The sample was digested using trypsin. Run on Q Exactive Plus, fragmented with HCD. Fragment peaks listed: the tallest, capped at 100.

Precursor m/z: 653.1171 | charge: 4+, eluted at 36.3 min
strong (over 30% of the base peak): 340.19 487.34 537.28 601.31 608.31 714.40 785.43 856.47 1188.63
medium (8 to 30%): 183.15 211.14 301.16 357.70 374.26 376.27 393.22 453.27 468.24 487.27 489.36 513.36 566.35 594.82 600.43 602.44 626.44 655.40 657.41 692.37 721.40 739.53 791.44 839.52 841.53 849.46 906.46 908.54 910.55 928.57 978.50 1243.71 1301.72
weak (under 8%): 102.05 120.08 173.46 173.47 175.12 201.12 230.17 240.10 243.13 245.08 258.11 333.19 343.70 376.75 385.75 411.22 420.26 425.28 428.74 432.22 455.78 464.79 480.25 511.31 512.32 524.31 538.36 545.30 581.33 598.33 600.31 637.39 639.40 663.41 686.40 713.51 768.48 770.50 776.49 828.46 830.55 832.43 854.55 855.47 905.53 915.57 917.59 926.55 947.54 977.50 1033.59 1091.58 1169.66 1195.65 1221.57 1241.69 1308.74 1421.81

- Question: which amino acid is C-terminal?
  Arginine, symbol R.

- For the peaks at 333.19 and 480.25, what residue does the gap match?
  Observed difference: 147.06. Matching residue: phenylalanine (F). Residue mass: 147.07.

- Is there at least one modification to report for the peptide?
  Yes, modified as follows: a TMT 6/10/11-plex tag on the N-terminus.

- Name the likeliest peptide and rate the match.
  [TMT6plex]-EQNLAAPLEILPLEQIAGFASR
How sure: 99%

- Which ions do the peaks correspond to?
  175.12 → y1
333.19 → y3
480.25 → y4
537.28 → y5
608.31 → y6
721.40 → y7
849.46 → y8
978.50 → y9
1091.58 → y10
1188.63 → y11
594.82 → y11²⁺
1301.72 → y12
487.27 → b2
601.31 → b3
714.40 → b4
785.43 → b5
856.47 → b6
1195.65 → b9
1308.74 → b10
1421.81 → b11
832.43 → y8-NH3
686.40 → a4
183.15 → internal PL-CO
211.14 → internal PL
240.10 → internal EQ-H2O
243.13 → internal LE
258.11 → internal EQ
340.19 → internal PLE
411.22 → internal APLE
453.27 → internal PLEI
468.24 → internal PLEQ
566.35 → internal PLEIL
581.33 → internal PLEQI
663.41 → internal PLEILP
102.05 → immonium E
120.08 → immonium F
230.17 → intact tag
Probably co-isolated: [TMT6plex]-AVLLIDEADVFLEQR, charge 3, m/z 654.04; its peaks: y3 432.22, b3 513.36, y4 545.30, b4 626.44, y5 692.37, b5 739.53, y6 791.44, b6 854.55, y7 906.46, y8 977.50, b9 1169.66, y10 1221.57